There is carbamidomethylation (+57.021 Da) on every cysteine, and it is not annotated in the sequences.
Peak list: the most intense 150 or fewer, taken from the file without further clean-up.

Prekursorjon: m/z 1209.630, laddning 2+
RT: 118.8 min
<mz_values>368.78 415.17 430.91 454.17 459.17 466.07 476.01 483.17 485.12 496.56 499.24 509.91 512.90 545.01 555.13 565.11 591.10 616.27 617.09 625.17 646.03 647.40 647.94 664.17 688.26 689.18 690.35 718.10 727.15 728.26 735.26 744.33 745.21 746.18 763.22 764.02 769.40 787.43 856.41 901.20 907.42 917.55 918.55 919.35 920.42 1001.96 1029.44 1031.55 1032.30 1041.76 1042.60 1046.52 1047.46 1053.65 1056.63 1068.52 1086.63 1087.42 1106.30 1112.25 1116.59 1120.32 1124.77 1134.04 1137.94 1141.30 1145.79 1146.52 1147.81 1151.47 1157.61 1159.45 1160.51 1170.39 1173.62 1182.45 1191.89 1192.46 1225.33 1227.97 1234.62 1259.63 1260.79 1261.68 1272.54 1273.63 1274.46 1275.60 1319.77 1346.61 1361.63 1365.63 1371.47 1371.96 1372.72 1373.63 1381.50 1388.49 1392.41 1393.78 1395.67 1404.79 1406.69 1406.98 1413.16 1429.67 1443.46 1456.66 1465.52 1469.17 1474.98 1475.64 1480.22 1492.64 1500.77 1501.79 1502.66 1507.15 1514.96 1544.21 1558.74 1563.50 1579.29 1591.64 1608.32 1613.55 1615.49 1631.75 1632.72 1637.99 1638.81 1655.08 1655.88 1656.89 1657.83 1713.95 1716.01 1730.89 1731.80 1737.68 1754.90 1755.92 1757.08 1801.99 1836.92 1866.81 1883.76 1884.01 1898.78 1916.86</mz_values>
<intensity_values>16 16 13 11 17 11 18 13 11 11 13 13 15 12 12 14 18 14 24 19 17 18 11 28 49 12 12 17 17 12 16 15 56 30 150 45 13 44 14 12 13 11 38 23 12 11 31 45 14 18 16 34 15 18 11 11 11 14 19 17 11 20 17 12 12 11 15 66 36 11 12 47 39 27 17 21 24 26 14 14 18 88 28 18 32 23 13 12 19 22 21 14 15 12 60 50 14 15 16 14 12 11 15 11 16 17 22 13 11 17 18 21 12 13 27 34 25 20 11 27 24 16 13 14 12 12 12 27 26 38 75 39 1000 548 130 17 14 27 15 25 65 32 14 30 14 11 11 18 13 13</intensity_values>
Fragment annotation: 664.17 is b6, 688.26 is y7, 689.18 is y7 isotope, 745.21 is b7-H2O, 763.22 is b7, 764.02 is b7 isotope, 787.43 is y8, 918.55 is y9, 1029.44 is b10-NH3, 1031.55 is y10, 1046.52 is b10, 1047.46 is b10 isotope, 1146.52 is y11, 1159.45 is b11, 1160.51 is b11 isotope, 1259.63 is y12, 1260.79 is y12 isotope, 1272.54 is b12, 1273.63 is b12 isotope, 1372.72 is y13, 1373.63 is y13 isotope, 1500.77 is b14, 1501.79 is y14, 1502.66 is y14 isotope, 1558.74 is y15, 1631.75 is b15, 1632.72 is b15 isotope, 1638.81 is y16-NH3, 1655.88 is y16, 1656.89 is y16 isotope, 1730.89 is b16, 1731.80 is b16 isotope, 1754.90 is y17, 1755.92 is y17 isotope
Rank 1: VFDSSQVPGEIIDLMVANSGVLK (very strong)
Modified residues: none; Theoretical neutral mass: 2417.2512 Da; Backbone bonds with an ion: 11 of 22; Precursor neutral mass: 2417.245 Da; Order taken from the database: V1-Q6, A17-K23

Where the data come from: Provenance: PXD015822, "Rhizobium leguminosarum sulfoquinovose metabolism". Sample from Rhizobium cf. leguminosarum. Sample details: material: whole cell lysate; treatment: sulfoquinovose. The proteins were cleaved with trypsin. Run on LTQ Orbitrap Elite, fragmented with CID. Low-resolution MS/MS; allow 0.5 m/z on fragment masses.